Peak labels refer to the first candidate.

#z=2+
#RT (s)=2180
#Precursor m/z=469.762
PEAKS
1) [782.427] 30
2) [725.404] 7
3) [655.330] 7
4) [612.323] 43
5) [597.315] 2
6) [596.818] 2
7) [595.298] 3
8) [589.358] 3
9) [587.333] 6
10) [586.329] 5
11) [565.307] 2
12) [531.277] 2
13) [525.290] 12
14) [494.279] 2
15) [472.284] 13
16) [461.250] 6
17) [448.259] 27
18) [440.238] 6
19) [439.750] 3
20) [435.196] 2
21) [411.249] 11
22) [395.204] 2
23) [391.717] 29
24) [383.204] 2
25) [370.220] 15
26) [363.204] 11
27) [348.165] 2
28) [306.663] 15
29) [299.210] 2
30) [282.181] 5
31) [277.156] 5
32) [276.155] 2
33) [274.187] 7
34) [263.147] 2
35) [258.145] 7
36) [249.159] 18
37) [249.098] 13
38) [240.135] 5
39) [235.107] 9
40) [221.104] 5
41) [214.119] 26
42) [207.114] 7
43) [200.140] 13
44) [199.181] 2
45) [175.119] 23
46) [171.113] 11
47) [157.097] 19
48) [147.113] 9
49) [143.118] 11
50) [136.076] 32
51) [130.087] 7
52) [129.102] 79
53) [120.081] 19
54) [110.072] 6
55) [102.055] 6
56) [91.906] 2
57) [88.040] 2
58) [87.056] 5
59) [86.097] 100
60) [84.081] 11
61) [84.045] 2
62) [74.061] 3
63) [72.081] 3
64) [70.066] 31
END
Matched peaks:
| m/z | ion |
|---|---|
| 175.12 | y(1) +R |
| 274.19 | y(2) +V |
| 411.25 | y(3) +H |
| 525.29 | y(4) +N |
| 263.15 | y(4)++ |
| 612.32 | y(5) +S |
| 306.66 | y(5)++ |
| 725.40 | y(6) +L |
| 363.20 | y(6)++ |
| 782.43 | y(7) +G |
| 391.72 | y(7)++ |
| 157.10 | b(1) +(+43.01)-I |
| 214.12 | b(2) +G |
| 595.30 | y(5)-NH3 |
| 383.20 | y(7)-NH3++ |
| 129.10 | a(1) |
| 299.21 | a(3) |
| 461.25 | p-NH3++ |
| 143.12 | int. GL-CO |
| 171.11 | int. GL |
| 240.14 | int. GLS-H2O |
| 258.15 | int. GLS |
| 72.08 | immonium V |
| 86.10 | immonium L/I |
| 87.06 | immonium N |
| 110.07 | immonium H |
Top hit: (+43.01)-IGLSNHVR (very high, 99%)
Mods: carbamylation on the N-terminus | Monoisotopic mass: 937.5094 Da | Share of listed intensity explained: 61% | Cleavages seen: 7 of 7 | From protein: Zinc finger protein 644 (ZNF644, Q9H582) | Species: Homo sapiens | Measured neutral mass: 937.509 Da | Order not fixed by the main ion series: none

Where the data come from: Species sampled: Homo sapiens. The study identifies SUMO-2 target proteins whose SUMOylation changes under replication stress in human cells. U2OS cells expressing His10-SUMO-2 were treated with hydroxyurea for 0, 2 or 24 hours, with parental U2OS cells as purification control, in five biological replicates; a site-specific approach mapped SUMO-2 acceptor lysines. Conditions of this sample: strain: U2OS; treatment: untreated; time: 0 h; extract: His10-SUMO-2 conjugate purification (denaturing). Digest: trypsin. Fragmentation type: HCD.